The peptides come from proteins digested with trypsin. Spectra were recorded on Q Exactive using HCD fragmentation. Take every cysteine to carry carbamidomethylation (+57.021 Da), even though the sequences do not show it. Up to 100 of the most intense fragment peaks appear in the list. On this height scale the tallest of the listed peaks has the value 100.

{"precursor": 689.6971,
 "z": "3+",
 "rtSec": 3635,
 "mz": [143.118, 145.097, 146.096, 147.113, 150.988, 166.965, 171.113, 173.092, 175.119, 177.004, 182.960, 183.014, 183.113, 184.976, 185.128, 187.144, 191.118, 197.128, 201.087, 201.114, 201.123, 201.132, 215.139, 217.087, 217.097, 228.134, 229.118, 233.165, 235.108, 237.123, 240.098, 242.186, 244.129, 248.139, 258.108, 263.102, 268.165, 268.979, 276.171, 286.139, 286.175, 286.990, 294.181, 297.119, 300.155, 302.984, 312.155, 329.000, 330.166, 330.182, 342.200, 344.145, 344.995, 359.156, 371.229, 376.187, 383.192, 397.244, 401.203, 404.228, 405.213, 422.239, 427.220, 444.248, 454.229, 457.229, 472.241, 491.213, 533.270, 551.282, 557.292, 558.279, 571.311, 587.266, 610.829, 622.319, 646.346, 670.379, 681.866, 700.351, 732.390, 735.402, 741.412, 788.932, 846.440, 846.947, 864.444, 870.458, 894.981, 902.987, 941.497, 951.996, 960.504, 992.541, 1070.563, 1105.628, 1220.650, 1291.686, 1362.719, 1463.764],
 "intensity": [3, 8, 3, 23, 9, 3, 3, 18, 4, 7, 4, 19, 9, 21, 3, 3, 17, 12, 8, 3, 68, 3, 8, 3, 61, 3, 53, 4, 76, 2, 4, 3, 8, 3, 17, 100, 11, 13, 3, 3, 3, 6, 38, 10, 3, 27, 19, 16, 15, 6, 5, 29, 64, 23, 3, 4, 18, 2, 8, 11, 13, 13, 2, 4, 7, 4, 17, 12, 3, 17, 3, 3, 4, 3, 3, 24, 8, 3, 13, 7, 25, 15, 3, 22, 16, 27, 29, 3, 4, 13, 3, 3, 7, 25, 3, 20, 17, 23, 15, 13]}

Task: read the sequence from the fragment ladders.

For precursor m/z 689.6971 and charge 3+: neutral mass 2066.069 Da.

Start at 19.018 (water plus a proton) and follow the y series from the C-terminus:
y1 147.113: +128.095 = K
y2 294.181: +147.068 = F
y3 422.239: +128.058 = Q
y4 551.282: +129.043 = E
y5 622.319: +71.037 = A
y6 735.402: +113.083 = L/I
y7 864.444: +129.042 = E
y8 992.541: +128.097 = K
y9 1105.628: +113.087 = L/I
y10 1220.650: +115.022 = D
y11 1291.686: +71.036 = A
y12 1362.719: +71.033 = A
y13 1463.764: +101.045 = T
Gap between the last y ion and the whole peptide (MH+): 603.31 = a gap, left open

Stepping through the b ions from the N-terminus, beginning from a proton (1.007):
b2 263.102: +262.095 = perhaps D + F, or M + M (order unknown)
b3 376.187: +113.085 = L/I
b4 491.213: +115.026 = D

Across the two ladders, b 491.213 to the complement of y 1463.764: 113.11 = L/I

These steps get as far as <262.095>LDLTAADLKELAEQFK, leaving the gaps open. Read L as L or I.

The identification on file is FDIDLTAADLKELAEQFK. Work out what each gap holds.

262.095 = FD (calculated 262.095)
The whole peptide comes to 2066.057 Da, against 2066.069 measured.

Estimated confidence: very strong
Ion assignments: 147.113 y1, 294.181 y2, 422.239 y3, 551.282 y4, 622.319 y5, 735.402 y6, 864.444 y7, 992.541 y8, 1105.628 y9, 1220.650 y10, 610.829 y10++, 1291.686 y11, 646.346 y11++, 1362.719 y12, 681.866 y12++, 1463.764 y13, 732.390 y13++, 788.932 y14++, 846.440 y15++, 902.987 y16++, 960.504 y17++, 263.102 b2, 376.187 b3, 491.213 b4, 276.171 y2-H2O, 404.228 y3-H2O, 405.213 y3-NH3, 533.270 y4-H2O, 235.108 a2, 145.097 internal TA-CO, 173.092 internal TA, 185.128 internal LA, 187.144 internal LT-CO, 197.128 internal LT-H2O, 201.087 internal AE, 201.123 internal DI-CO, 215.139 internal LT, 229.118 internal DI, 240.098 internal EQ-H2O, 242.186 internal LK, 244.129 internal TAA, 258.108 internal EQ, 268.165 internal LTA-H2O, 286.175 internal LTA, 300.155 internal ADL, 312.155 internal DLT-H2O, 330.166 internal DLT, 342.200 internal IDL, 344.145 internal DID, 359.156 internal TAAD, 371.229 internal LKE, 401.203 internal DLTA, 457.229 internal DIDL, 846.947 y15++ isotope